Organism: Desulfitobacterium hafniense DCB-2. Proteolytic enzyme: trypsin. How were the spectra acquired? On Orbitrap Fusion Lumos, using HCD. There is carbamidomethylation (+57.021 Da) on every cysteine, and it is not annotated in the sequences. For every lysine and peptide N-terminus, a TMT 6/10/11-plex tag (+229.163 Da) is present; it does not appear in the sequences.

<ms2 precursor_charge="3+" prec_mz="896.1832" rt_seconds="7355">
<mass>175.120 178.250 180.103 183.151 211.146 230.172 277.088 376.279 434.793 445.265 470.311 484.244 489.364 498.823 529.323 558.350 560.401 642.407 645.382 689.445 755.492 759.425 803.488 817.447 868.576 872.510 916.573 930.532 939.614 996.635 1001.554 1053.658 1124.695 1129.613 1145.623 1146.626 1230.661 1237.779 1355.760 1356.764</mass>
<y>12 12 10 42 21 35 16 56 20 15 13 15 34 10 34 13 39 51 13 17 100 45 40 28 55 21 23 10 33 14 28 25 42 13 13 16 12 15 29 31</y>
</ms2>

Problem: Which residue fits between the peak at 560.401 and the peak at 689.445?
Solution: The separation is 129.044, consistent with glutamate (E) at residue mass 129.043.

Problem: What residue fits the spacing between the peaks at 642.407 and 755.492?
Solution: The residue matching the gap of 113.085 is leucine or isoleucine (L/I), residue mass 113.084.

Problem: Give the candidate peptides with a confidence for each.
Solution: LGEILIAGGALM(ox)EEQLNEALK
Assignment confidence: confident

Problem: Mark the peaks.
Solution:
- 230.17: tag ion
- 277.09: internal-M(ox)E
- 376.28: y1
- 489.36: y2
- 529.32: b3
- 560.40: y3
- 642.41: b4
- 689.45: y4
- 755.49: b5
- 803.49: y5
- 817.45: y12^2+
- 868.58: b6
- 916.57: y6
- 939.61: b7
- 996.64: b8
- 1053.66: b9
- 1124.70: b10
- 1237.78: b11

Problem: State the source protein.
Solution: Type II secretion system protein E (Dhaf_3555, B8FQB2), residues 10 to 30.

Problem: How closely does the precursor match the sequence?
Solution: Compared with the calculated m/z (896.1749), the error amounts to +9.3 ppm.

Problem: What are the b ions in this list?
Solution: b3, b4, b5, b6, b7, b8, b9, b10 and b11.

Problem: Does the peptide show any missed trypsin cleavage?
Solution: There are none.